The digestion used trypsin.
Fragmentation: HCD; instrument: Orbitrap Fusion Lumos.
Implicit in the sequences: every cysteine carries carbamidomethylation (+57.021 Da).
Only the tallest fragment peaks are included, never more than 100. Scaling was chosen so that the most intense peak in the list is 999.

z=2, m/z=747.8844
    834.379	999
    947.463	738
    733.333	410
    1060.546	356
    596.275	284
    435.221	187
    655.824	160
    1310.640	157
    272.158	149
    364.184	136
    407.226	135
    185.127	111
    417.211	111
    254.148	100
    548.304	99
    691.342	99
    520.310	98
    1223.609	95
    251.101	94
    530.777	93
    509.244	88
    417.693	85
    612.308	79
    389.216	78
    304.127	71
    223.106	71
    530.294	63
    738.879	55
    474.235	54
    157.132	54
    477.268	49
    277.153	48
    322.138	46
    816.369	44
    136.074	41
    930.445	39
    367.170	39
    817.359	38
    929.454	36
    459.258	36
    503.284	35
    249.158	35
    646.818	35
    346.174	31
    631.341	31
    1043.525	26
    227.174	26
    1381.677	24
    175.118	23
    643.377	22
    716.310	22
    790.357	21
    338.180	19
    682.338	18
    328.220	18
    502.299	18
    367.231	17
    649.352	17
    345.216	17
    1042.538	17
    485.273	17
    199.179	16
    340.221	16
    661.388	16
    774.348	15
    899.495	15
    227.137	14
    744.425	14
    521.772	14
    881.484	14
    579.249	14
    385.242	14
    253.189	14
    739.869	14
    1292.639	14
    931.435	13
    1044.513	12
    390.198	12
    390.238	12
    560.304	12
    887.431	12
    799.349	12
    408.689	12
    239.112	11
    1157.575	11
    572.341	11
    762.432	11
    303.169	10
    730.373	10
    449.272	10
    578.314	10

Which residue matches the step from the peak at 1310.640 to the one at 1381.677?
Taking the difference yields 71.037, in agreement with alanine (A), residue mass 71.037.

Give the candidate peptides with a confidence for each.
LASYLITHSGNYR
Probability: 99%
Competing matches: none in contention

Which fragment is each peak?
m/z 175.118: y1
m/z 338.180: y2
m/z 509.244: y4
m/z 596.275: y5
m/z 733.333: y6
m/z 367.170: y6(2+)
m/z 834.379: y7
m/z 417.693: y7(2+)
m/z 947.463: y8
m/z 474.235: y8(2+)
m/z 1060.546: y9
m/z 530.777: y9(2+)
m/z 1223.609: y10
m/z 612.308: y10(2+)
m/z 1310.640: y11
m/z 655.824: y11(2+)
m/z 1381.677: y12
m/z 691.342: y12(2+)
m/z 185.127: b2
m/z 272.158: b3
m/z 435.221: b4
m/z 548.304: b5
m/z 661.388: b6
m/z 762.432: b7
m/z 899.495: b8
m/z 579.249: y5-NH3
m/z 716.310: y6-NH3
m/z 816.369: y7-H2O
m/z 817.359: y7-NH3
m/z 408.689: y7-H2O(2+)
m/z 929.454: y8-H2O
m/z 930.445: y8-NH3
m/z 1042.538: y9-H2O
m/z 1043.525: y9-NH3
m/z 521.772: y9-H2O(2+)
m/z 1292.639: y11-H2O
m/z 646.818: y11-H2O(2+)
m/z 682.338: y12-H2O(2+)
m/z 254.148: b3-H2O
m/z 417.211: b4-H2O
m/z 530.294: b5-H2O
m/z 643.377: b6-H2O
m/z 744.425: b7-H2O
m/z 881.484: b8-H2O
m/z 157.132: a2
m/z 407.226: a4
m/z 520.310: a5
m/z 738.879: precursor-H2O(2+)
m/z 199.179: int LI-CO
m/z 223.106: int SY-CO
m/z 227.174: int LI
m/z 239.112: int TH
m/z 249.158: int YL-CO
m/z 251.101: int SY
m/z 277.153: int YL
m/z 304.127: int ASY-H2O
m/z 322.138: int ASY
m/z 328.220: int LIT
m/z 346.174: int SYL-H2O
m/z 364.184: int SYL
m/z 390.238: int YLI
m/z 477.268: int SYLI
m/z 136.074: Imm-Y

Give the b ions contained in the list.
b2, b3, b4, b5, b6, b7 and b8.